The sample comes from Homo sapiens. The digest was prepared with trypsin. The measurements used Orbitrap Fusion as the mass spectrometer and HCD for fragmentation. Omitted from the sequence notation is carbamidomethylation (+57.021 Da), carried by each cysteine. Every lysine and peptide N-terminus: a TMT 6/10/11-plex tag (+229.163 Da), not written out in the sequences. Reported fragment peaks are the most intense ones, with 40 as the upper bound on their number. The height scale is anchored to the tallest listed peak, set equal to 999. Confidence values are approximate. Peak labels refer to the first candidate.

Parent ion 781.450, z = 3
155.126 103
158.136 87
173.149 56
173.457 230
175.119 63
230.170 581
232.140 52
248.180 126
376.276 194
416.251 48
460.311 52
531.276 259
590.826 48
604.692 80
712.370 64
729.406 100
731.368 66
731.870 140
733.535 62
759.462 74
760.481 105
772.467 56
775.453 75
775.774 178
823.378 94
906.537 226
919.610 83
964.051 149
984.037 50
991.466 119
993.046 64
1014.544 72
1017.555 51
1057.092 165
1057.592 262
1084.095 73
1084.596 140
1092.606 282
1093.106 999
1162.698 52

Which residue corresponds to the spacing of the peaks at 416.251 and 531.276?
The peaks are 115.025 apart, matching aspartate (D) with residue mass 115.027.

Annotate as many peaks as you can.
| m/z | ion |
|---|---|
| 376.28 | y1 |
| 733.54 | y2 |
| 919.61 | y3 |
| 460.31 | y3^2+ |
| 1162.70 | y5 |
| 760.48 | y6^2+ |
| 906.54 | y8^2+ |
| 604.69 | y8^3+ |
| 964.05 | y9^2+ |
| 416.25 | b1 |
| 531.28 | b2 |
| 823.38 | b4 |
| 590.83 | b5^2+ |
| 712.37 | b7^2+ |
| 984.04 | b9^2+ |
| 775.45 | prec-H2O^3+ |
| 775.77 | prec-NH3^3+ |
| 230.17 | tag ion |

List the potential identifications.
WDYEKNEWKK
Probability correct: 99%